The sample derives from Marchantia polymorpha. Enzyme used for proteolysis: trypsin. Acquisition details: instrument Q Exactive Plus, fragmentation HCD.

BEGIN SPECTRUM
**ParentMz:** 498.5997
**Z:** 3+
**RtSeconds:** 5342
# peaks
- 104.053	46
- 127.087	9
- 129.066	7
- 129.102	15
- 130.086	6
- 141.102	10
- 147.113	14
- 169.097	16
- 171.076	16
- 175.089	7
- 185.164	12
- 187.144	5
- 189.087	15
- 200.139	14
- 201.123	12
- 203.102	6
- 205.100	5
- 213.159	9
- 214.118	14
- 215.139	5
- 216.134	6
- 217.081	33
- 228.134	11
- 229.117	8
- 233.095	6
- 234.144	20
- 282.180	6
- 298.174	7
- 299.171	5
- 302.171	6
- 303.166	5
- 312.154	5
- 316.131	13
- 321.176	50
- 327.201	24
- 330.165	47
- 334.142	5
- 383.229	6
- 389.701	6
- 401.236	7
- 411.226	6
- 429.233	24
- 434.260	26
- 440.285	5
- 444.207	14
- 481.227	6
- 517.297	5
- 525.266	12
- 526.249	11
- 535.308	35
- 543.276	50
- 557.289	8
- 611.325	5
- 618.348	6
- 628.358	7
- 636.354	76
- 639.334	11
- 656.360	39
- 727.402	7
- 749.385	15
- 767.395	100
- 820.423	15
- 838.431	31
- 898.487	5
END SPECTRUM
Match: TDLVNIAMTTLSSK (very high)
Molecular formula: C63H112N16O23S
Precursor error: -2.3 ppm
Matched intensity: 87%
Bond coverage: 12 of 13
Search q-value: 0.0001
Measured neutral mass: 1492.777 Da
Order taken from the database: T1-D2
Peak annotations: y1 (147.113), y2 (234.144), y3 (321.176), y4 (434.260), y5 (535.308), y6 (636.354), y7 (767.395), y8 (838.431), b2 (217.081), b3 (330.165), b4 (429.233), b5 (543.276), b6 (656.360), b7 (727.402), y1-H2O (129.102), y1-NH3 (130.086), y2-H2O (216.134), y3-H2O (303.166), y5-H2O (517.297), y6-H2O (618.348), y7-H2O (749.385), y8-H2O (820.423), b3-H2O (312.154), b4-H2O (411.226), b5-H2O (525.266), b5-NH3 (526.249), b6-NH3 (639.334), a2 (189.087), a3 (302.171), a4 (401.236), int. LV-CO (185.164), int. TL-CO (187.144), int. NI-CO (200.139), int. LS (201.123), int. TT (203.102), int. MT-CO (205.100), int. LV (213.159), int. VN (214.118), int. TL (215.139), int. NI (228.134), int. DL (229.117), int. MT (233.095), int. NIA (299.171), int. MTT-H2O (316.131), int. LVN (327.201), int. MTT (334.142), int. LVNI (440.285), immonium M (104.053)